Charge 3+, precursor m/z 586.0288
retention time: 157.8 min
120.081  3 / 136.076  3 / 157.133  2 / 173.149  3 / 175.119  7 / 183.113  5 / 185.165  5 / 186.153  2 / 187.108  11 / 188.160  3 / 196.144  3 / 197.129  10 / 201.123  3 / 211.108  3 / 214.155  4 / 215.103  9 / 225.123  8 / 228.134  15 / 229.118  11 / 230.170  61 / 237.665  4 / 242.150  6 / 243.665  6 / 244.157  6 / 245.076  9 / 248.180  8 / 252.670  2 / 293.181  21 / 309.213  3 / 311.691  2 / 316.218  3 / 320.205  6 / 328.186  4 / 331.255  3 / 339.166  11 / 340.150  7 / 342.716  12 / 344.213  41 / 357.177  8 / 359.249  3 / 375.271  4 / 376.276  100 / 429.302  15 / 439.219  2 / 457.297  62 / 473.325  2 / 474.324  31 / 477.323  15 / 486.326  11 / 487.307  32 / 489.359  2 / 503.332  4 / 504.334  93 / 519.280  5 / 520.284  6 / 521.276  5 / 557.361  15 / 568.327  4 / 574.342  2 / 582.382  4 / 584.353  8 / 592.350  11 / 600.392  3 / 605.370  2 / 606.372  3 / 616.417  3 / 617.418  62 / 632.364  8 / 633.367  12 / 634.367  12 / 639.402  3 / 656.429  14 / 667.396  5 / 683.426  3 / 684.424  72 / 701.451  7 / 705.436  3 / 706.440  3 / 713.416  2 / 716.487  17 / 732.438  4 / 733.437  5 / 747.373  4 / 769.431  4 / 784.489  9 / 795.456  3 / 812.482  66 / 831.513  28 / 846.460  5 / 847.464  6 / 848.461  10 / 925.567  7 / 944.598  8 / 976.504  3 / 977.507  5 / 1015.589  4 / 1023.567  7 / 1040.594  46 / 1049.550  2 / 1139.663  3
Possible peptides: {"[TMT6plex]-NLQVQIDVLQK[TMT6plex]": 0.99}
Precursor error: -0.8 ppm
Explained intensity: 71%
Bonds covered: 9 of 10
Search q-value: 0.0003
From protein: Envoplakin (EVPL, Q92817)
Position in protein: 1501-1511
Measured neutral mass: 1755.065 Da
Order not fixed by the main ion series: Q3-V4
Annotation:
| m/z | ion |
|---|---|
| 187.108 | int(DV-CO) |
| 201.123 | int(ID-CO) |
| 214.155 | int(LQ-CO) |
| 215.103 | int(DV) |
| 228.134 | int(QV) |
| 229.118 | int(ID) |
| 230.170 | cleaved tag |
| 242.150 | int(LQ) |
| 244.157 | y2-NH3++ |
| 252.670 | y2++ |
| 309.213 | y3++ |
| 316.218 | a1 |
| 328.186 | int(IDV) |
| 344.213 | b1 |
| 357.177 | int(QID) |
| 359.249 | y1-NH3 |
| 376.276 | y1 |
| 429.302 | a2 |
| 457.297 | b2 |
| 486.326 | y2-H2O |
| 487.307 | y2-NH3 |
| 504.334 | y2 |
| 557.361 | a3 |
| 568.327 | b3-NH3 |
| 600.392 | y3-NH3 |
| 617.418 | y3 |
| 656.429 | a4 |
| 667.396 | b4-NH3 |
| 684.424 | b4 |
| 716.487 | y4 |
| 784.489 | a5 |
| 795.456 | b5-NH3 |
| 812.482 | b5 |
| 831.513 | y5 |
| 925.567 | b6 |
| 944.598 | y6 |
| 1023.567 | b7-NH3 |
| 1040.594 | b7 |
| 1139.663 | b8 |

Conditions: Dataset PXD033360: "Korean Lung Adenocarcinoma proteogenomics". Origin (species): Homo sapiens. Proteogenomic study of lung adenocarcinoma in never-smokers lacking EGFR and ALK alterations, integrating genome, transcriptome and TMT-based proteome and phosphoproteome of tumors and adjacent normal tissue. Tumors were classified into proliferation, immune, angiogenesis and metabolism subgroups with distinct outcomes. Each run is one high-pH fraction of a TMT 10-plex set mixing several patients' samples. Recorded for this sample: material: lung tissue; clinical group: never-smoker lung adenocarcinoma without EGFR or ALK alteration; extract: tryptic peptides, high-pH reversed-phase fraction, global proteome; fraction: 12. Protein cleavage by trypsin. The fragmentation method was HCD, and the measurements were made on Q Exactive.